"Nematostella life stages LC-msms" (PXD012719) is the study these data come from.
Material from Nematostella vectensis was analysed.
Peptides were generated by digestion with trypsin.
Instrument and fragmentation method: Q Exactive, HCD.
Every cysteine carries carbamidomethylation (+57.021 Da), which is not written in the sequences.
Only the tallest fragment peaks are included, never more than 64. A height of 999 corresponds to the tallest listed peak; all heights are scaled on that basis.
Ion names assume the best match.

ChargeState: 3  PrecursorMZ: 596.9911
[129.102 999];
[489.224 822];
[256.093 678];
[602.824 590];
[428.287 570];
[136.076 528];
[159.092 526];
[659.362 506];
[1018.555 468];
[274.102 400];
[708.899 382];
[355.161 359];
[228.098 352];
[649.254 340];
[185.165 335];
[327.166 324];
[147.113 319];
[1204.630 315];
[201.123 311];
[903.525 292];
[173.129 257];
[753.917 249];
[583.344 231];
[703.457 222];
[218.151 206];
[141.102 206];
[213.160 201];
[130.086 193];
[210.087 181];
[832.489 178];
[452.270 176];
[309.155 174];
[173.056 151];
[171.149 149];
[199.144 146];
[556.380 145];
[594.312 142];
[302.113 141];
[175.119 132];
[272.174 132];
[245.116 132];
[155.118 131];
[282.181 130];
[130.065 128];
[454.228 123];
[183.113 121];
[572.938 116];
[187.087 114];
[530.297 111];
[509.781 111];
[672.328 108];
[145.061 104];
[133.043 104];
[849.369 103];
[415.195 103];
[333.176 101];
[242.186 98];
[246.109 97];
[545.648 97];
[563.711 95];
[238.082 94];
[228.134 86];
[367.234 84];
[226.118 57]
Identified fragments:
y1 147.113
y2 218.151
y4 428.287
y5 556.380
y6 703.457
y7 832.489
y8 903.525
y8^2 452.270
y9 1018.555
y9^2 509.781
y10 1204.630
y10^2 602.824
y11^2 659.362
y12^2 708.899
b2 173.056
b3 274.102
y1-18 129.102
y1-17 130.086
y2-17 201.123
y10-17^2 594.312
b3-18 256.093
b4-18 355.161
b5-18 454.228
b12-18^2 672.328
a2 145.061
a3 246.109
int VV-28 171.149
int VL-28 185.165
int VV 199.144
int VL 213.160
int PIA 282.181
int WD 302.113
int LWD 415.195
immonium W 159.092
Possible peptides:
- DGTVVLWDAEFKPIAK | 0.99
Elemental formula: C84H129N19O24
Matched intensity: 63%
Backbone bonds with an ion: 13 of 15
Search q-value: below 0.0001
Neutral mass: 1787.951 Da
Order taken from the database: D1-G2, P13-I14